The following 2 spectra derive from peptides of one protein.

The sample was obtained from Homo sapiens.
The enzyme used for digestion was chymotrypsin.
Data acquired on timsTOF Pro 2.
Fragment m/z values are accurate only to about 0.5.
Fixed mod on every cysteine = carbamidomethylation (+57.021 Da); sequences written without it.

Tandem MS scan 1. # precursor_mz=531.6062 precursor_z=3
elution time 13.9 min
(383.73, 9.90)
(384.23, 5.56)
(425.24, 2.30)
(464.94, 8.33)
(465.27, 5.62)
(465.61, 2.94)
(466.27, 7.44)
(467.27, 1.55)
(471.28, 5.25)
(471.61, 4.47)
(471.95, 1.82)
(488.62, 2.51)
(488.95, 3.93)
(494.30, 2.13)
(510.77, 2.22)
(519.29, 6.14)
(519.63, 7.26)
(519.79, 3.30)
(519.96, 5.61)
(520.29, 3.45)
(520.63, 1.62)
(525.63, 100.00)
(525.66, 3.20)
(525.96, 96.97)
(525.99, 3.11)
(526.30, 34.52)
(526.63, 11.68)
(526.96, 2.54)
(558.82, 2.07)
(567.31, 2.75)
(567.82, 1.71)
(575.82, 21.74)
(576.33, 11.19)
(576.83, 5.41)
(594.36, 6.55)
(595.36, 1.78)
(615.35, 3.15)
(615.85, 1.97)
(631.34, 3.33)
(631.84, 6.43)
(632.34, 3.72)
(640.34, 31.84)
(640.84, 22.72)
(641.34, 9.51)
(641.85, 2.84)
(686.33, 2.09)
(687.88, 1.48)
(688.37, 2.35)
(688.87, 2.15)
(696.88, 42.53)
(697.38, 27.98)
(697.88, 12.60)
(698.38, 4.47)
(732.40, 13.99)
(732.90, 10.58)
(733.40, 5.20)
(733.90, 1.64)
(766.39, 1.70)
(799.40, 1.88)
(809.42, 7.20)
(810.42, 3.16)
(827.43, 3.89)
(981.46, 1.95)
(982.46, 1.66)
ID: EALELRDGDKQRY, probability 0.99
Assignments:
466.27  y3
594.36  y4
766.39  y6
383.73  y6^2
519.29  y8^2
575.82  y9^2
640.34  y10^2
696.88  y11^2
464.94  y11^3
732.40  y12^2
827.43  b7
425.24  b4-H2O
525.63  p-H2O^3
467.27  y3 13C
595.36  y4 13C

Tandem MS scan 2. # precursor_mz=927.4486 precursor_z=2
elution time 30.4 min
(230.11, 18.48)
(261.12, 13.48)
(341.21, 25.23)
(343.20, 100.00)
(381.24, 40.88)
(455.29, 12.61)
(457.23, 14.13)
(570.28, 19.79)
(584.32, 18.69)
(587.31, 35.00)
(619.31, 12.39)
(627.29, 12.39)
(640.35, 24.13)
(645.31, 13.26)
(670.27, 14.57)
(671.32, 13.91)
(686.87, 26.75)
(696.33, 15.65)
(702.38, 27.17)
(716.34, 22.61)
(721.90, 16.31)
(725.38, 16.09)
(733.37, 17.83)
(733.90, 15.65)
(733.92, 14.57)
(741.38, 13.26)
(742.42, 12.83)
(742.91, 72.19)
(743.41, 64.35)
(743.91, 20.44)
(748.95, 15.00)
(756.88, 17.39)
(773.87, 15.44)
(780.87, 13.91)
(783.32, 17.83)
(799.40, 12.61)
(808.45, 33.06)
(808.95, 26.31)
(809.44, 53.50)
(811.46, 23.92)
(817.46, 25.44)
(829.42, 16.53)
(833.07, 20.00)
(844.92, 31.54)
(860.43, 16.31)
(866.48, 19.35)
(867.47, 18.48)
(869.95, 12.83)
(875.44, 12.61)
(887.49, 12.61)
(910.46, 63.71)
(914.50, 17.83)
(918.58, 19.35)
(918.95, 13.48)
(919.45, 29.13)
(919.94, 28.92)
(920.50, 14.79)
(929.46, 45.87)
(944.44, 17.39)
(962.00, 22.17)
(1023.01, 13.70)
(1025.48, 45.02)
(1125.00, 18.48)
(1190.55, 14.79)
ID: DNLMLELDGTENKSKF, probability 0.99
Assignments:
381.24  y3
910.46  y8
1025.48  y9
869.95  y15^2
230.11  b2
343.20  b3
587.31  b5
716.34  b6
829.42  b7
944.44  b8
844.92  b15^2
457.23  b4-NH3
570.28  b5-NH3
811.46  b7-H2O
918.58  p-H2O^2

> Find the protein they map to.
Gamma-enolase (ENO2, P09104).

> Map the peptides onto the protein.
EALELRDGDKQRY (45-57), DNLMLELDGTENKSKF (91-106).

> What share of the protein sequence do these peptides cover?
The peptides include 29 of the 434 residues of the protein (7%).